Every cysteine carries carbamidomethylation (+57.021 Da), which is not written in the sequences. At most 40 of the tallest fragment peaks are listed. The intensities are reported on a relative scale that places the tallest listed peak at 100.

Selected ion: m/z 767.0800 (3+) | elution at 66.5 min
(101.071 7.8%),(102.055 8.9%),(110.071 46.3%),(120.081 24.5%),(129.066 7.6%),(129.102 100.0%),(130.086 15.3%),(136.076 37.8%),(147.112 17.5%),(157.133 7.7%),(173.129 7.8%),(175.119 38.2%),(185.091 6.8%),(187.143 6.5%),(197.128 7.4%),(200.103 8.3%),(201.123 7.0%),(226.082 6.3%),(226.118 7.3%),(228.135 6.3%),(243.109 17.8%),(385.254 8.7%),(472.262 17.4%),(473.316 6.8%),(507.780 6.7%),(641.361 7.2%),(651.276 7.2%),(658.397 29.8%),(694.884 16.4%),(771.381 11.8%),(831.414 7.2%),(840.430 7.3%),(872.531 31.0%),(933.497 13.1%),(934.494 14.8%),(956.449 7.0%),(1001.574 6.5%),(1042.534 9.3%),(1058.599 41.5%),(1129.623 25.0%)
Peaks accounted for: 175.119 = y1, 473.316 = y4, 658.397 = y6, 872.531 = y8, 1001.574 = y9, 1058.599 = y10, 1129.623 = y11, 1042.534 = b9, 641.361 = y6-NH3, 840.430 = b7-H2O, 101.071 = imm. Q, 102.055 = imm. E
ID: LREKEDSLAQAGETINALKGR (confidence 90%)
Share of listed intensity explained: 33%
Taxon: Homo sapiens
Neutral mass: 2298.218 Da

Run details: The material is from Homo sapiens. Interleukin 1-beta stimulated fibroblasts fractionated into nuclear proteins; bottom-up digestion, data-dependent LC-MS/MS on a Q Exactive Orbitrap, MaxQuant label-free quantification. Experimental condition: material: fibroblast cells; treatment: interleukin 1-beta; extract: nuclear protein fraction; method: data-dependent LC-MS/MS, Q Exactive, label-free. Protease: trypsin. Fragmentation was done with HCD.